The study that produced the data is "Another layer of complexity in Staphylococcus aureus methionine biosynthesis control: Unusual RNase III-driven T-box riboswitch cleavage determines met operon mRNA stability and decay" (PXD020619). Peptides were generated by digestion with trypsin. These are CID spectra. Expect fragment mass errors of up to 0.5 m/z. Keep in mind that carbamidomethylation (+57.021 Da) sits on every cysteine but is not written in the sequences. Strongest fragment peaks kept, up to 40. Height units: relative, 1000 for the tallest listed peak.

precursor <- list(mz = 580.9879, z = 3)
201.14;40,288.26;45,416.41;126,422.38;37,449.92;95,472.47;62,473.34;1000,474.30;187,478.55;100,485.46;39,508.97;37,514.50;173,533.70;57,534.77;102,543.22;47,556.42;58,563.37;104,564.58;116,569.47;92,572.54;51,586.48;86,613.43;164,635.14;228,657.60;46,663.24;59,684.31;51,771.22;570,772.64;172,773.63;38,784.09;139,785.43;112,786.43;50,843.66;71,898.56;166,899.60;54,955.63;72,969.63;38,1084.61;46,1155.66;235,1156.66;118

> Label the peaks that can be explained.
m/z 288.26: y2 +LR
m/z 416.41: y3 +Q
m/z 473.34: y4 +G
m/z 586.48: y5 +L
m/z 657.60: y6 +A
m/z 772.64: y7 +D
m/z 843.66: y8 +A
m/z 422.38: y8²⁺
m/z 771.22: y15²⁺
m/z 201.14: b2 +LS
m/z 613.43: b6
m/z 785.43: b8 +TA
m/z 898.56: b9 +I
m/z 449.92: b9²⁺
m/z 969.63: b10 +A
m/z 485.46: b10²⁺
m/z 1084.61: b11 +D
m/z 1155.66: b12 +A
m/z 635.14: b13²⁺ +L
m/z 784.09: b16²⁺ +GQL
m/z 514.50: y10²⁺ or b5
m/z 569.47: y5-NH3 or b12-H2O²⁺
m/z 474.30: y4 iso1
m/z 773.63: y7 iso1
m/z 786.43: b8 iso1
m/z 899.60: b9 iso1
m/z 1156.66: b12 iso1

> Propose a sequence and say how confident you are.
LSPSEVTAIADALGQLR 0.99

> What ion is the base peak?
Peak m/z 473.34 -> y4: the last 4 residues (GQLR), charge 1+.

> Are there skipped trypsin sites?
No missed sites.